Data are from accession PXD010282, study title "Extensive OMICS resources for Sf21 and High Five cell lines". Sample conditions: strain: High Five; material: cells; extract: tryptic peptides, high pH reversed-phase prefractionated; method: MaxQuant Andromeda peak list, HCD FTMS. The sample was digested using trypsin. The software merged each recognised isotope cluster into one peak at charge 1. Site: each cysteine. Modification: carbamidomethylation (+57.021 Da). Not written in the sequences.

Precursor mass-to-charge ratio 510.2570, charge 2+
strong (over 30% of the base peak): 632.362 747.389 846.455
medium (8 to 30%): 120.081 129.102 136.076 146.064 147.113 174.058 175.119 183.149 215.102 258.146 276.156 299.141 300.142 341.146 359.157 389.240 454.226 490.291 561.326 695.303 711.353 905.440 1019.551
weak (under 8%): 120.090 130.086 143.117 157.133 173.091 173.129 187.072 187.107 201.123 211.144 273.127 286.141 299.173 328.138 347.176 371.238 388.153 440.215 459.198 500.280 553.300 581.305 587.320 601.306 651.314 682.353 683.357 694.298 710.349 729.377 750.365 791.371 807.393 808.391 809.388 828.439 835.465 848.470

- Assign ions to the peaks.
  147.113 y1, 276.156 y2, 389.240 y3, 490.291 y4, 561.326 y5, 632.362 y6, 747.389 y7, 846.455 y8, 174.058 b1, 273.127 b2, 388.153 b3, 129.102 y1-H2O, 130.086 y1-NH3, 258.146 y2-H2O, 729.377 y7-H2O, 146.064 a1, 173.091 internal-AT, 187.072 internal-DA, 187.107 internal-VD-CO, 215.102 internal-VD, 286.141 internal-VDA, 359.157 internal-DAAT

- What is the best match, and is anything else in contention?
  #1 (ac)-MVDAATIEK, very high, 99%

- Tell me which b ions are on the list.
  b1, b2 and b3.

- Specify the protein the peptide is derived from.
  arginine kinase (LOC118269617, A0A9R0DWE2, Spodoptera frugiperda), residues 43 to 51; it is shared, with other genes numbering 2.

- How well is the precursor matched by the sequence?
  The calculated m/z equals 510.2575; accordingly, the error equals -1.0 ppm.

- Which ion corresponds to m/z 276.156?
  The peak at m/z 276.156 comes from y2, that is, the last 2 residues (EK), charge 1+.